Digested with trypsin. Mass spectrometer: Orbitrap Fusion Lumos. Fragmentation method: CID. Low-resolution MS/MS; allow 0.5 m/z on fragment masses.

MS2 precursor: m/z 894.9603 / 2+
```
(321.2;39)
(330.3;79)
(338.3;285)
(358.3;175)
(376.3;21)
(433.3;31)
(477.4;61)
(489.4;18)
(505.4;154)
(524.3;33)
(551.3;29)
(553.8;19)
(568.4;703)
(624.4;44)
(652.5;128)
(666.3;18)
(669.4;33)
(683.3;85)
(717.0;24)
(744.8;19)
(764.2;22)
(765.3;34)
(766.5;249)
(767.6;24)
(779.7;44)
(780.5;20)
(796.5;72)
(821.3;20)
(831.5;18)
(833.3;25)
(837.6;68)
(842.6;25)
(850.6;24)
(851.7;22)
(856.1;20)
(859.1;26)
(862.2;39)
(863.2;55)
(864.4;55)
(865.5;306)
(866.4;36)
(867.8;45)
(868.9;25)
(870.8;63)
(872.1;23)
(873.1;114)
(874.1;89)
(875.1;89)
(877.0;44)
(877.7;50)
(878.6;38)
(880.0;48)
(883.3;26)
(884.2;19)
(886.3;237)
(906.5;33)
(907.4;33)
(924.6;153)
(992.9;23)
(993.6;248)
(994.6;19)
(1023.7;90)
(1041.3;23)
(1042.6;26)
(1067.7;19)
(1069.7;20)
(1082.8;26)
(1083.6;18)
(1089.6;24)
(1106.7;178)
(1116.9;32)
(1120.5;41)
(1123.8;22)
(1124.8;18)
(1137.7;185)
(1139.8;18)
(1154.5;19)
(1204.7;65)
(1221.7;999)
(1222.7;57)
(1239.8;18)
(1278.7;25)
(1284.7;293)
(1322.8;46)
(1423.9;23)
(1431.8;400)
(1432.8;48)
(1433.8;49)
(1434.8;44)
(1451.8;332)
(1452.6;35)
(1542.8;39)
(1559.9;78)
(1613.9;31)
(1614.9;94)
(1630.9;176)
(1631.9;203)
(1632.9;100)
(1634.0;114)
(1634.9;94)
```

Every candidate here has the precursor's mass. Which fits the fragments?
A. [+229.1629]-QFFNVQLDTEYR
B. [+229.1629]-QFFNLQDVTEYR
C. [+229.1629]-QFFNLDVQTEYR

Best fit: A
Per candidate, the matched b and y ions number 20 for A, 14 for B and 15 for C.

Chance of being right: 0.99
Interpreted peaks:
y2-NH3 321.2
a1 330.3
y2 338.3
b1 358.3
a2 477.4
b2 505.4
y4-NH3 551.3
y4 568.4
a3 624.4
b3 652.5
y5 683.3
b4 766.5
b4 M+1 767.6
y6 796.5
a5 837.6
b5 865.5
b5 M+1 866.4
p-H2O++ 886.3
y7-H2O 906.5
y7-NH3 907.4
y7 924.6
b6 993.6
b6 M+1 994.6
y8 1023.7
b7 1106.7
y9 1137.7
b8-NH3 1204.7
b8 1221.7
b8 M+1 1222.7
y10 1284.7
b9 1322.8
a10 1423.9
y11 1431.8
y11 M+1 1432.8
b10-H2O 1433.8
b10 1451.8
b11 1614.9